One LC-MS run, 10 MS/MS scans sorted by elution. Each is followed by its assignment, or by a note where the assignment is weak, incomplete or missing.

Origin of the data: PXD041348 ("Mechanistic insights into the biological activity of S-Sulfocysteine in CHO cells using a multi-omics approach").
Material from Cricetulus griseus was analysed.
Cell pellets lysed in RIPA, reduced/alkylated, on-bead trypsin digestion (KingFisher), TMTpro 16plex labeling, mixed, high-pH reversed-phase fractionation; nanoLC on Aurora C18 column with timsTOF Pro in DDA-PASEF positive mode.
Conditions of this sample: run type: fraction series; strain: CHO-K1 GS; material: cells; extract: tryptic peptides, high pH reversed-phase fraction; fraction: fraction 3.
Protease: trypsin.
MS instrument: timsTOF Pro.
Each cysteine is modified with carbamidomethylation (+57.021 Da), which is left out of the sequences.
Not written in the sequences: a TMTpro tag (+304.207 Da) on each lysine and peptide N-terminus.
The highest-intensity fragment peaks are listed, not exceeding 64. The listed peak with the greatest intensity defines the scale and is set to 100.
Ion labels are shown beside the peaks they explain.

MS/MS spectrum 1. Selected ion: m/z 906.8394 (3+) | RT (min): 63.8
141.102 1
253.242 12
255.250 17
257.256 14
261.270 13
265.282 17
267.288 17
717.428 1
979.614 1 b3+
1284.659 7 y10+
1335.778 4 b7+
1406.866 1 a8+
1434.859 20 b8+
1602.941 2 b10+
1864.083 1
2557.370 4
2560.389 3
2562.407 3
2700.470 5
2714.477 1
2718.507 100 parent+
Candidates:
- QNKPTSAVPASSSSETSK (tentative, 60%)

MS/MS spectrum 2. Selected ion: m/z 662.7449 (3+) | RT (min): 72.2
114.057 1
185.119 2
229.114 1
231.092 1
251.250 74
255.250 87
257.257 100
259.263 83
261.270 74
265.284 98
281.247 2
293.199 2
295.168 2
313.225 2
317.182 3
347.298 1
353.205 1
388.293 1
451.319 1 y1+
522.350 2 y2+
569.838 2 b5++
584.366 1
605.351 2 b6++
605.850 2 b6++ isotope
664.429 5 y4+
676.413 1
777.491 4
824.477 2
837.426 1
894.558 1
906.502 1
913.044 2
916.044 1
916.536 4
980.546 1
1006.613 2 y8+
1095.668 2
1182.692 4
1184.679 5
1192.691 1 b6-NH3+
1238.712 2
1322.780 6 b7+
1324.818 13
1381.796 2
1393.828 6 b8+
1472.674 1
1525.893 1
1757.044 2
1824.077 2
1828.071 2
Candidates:
- NKETGALAAAK (fairly confident, 90%)

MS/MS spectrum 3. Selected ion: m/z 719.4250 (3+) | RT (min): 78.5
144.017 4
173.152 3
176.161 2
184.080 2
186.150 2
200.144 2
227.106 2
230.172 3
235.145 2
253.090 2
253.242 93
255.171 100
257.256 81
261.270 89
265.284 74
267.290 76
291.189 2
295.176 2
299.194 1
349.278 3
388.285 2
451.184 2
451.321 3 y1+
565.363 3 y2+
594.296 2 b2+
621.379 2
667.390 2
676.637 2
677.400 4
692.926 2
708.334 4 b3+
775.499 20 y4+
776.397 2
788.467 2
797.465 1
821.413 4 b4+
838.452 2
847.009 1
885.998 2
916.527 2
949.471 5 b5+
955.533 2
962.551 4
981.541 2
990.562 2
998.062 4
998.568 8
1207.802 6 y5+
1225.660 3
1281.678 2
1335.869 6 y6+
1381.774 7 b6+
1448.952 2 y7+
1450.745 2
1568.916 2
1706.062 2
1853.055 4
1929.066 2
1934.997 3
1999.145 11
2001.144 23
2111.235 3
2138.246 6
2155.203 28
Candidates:
- CENIQKPLNK (fairly confident, 90%)
Source protein: Kinesin-like protein KIF11 (LOC113839111, A0A9J7HDL4)

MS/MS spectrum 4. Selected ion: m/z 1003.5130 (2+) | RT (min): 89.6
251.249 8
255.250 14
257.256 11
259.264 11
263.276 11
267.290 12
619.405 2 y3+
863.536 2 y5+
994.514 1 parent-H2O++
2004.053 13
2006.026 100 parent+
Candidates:
- ENGGYTGCPFPAK (tentative, 60%)

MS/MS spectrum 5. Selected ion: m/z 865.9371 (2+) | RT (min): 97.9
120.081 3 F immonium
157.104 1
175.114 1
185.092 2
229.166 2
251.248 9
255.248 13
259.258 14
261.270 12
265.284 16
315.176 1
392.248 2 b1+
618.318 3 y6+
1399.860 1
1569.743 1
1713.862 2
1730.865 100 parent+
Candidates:
- SPQSFFDTTPSGR (tentative, 60%)

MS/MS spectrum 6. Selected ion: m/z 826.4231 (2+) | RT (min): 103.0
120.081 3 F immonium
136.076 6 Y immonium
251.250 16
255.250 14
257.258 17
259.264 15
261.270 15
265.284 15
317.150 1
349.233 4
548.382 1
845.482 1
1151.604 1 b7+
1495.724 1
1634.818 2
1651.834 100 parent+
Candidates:
- TEFNLNQYYR (tentative, 60%)

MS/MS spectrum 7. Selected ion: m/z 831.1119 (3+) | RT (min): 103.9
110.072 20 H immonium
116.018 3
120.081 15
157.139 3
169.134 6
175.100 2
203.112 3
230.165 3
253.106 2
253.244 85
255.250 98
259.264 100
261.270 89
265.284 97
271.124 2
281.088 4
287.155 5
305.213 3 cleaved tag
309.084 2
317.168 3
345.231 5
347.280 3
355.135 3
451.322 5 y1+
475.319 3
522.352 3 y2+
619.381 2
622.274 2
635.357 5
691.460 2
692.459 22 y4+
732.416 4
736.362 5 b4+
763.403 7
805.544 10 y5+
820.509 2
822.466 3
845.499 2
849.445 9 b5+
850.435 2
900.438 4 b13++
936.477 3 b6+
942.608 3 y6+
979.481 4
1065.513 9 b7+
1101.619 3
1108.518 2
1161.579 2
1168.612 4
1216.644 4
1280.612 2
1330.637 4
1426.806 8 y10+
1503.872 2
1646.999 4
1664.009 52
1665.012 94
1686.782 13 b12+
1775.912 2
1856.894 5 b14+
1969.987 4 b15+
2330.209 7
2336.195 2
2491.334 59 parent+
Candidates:
- EACAISEPVCQHLGLAK (fairly confident, 90%)

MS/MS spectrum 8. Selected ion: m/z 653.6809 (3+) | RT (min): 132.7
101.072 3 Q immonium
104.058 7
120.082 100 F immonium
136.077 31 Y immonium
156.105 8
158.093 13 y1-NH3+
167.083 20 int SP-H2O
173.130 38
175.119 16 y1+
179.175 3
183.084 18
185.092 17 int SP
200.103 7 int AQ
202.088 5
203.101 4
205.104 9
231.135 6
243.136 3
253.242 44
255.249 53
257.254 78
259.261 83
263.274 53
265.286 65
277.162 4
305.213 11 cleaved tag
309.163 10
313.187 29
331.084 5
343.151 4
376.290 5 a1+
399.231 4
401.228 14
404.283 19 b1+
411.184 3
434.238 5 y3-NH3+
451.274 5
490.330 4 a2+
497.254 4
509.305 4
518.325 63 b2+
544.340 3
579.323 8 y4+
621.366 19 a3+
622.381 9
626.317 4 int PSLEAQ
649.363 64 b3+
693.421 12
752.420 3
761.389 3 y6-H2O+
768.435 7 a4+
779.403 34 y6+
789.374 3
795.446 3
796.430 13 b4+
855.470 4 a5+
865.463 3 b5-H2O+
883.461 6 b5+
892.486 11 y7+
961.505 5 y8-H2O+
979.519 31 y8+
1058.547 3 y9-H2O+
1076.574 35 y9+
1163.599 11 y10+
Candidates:
- VNMFSPSLEAQYIR (confident, 99%)
Source protein: Lactadherin isoform X5 (Mfge8, A0A9J7JJT4)

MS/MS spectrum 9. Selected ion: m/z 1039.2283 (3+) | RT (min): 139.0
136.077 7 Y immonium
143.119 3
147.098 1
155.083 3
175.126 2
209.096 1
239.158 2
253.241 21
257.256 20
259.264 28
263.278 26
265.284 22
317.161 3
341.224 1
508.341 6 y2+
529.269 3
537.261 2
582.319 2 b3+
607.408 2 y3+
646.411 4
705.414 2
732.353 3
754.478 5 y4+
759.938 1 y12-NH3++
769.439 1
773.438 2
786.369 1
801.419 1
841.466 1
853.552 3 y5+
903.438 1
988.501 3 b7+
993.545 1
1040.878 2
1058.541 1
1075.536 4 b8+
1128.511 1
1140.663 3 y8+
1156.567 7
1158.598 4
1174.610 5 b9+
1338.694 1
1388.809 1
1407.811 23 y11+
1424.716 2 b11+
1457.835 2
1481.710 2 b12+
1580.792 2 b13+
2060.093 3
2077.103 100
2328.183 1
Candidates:
- YGGPPPDSVYSGVQPGIGTEVFVGK (confident, 99%)
Source protein: Heterogeneous nuclear ribonucleoprotein Q (Hnrnpr, A0A9J7K155)

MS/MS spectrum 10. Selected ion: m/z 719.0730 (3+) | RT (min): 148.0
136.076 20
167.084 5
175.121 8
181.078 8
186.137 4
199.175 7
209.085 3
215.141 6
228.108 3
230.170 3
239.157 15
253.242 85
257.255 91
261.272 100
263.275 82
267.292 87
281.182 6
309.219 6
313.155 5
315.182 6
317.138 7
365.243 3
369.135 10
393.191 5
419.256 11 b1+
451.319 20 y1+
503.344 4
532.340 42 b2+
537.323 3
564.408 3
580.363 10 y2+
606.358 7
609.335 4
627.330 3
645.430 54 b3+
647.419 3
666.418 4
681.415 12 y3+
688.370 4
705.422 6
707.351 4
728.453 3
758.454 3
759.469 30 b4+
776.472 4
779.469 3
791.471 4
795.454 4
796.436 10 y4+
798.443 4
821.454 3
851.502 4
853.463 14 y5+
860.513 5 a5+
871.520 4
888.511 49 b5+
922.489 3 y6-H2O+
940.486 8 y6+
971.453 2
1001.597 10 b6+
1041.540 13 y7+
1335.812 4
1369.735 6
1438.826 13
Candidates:
- NIINELLTSGDTEK (confident, 99%)
Source protein: FAST kinase domain-containing protein 2 (Fastkd2, G3HDK4)